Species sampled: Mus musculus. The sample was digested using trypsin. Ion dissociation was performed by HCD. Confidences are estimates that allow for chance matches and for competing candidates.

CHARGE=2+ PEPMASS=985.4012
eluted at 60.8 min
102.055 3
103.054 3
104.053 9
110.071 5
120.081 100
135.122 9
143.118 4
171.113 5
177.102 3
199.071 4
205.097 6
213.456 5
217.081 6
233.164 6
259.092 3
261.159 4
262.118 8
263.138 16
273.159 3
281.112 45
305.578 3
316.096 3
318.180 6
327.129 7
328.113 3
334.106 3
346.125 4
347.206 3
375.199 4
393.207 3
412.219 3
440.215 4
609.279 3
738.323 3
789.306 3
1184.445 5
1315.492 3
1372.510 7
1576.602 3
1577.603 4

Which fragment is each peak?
{"y2 +FD": 281.11, "y14": 1577.60, "b3 +K(+6)EE": 393.21, "b5 +SE": 609.28, "b6 +E": 738.32, "b10": 1184.45, "b11 +M": 1315.49, "b12 +G": 1372.51, "b14 +FG": 1576.60, "b3-H2O": 375.20, "int GL-CO": 143.12, "int GL": 171.11, "int GF-CO": 177.10, "int ES-H2O": 199.07, "int GF": 205.10, "int ES": 217.08, "int LF-CO": 233.16, "int EE": 259.09, "int LF": 261.16, "int GFG": 262.12, "int FGL": 318.18, "int EES-H2O": 328.11, "int EES": 346.13, "immonium E": 102.06, "immonium M": 104.05, "immonium F": 120.08}

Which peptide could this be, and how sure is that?
K(+6)EESEESEDDMGFGLFD 99%

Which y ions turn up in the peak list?
y2 and y14.

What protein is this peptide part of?
Large ribosomal subunit protein P1 (Rplp1, P47955), residues 98 to 114.

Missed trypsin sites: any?
No, none.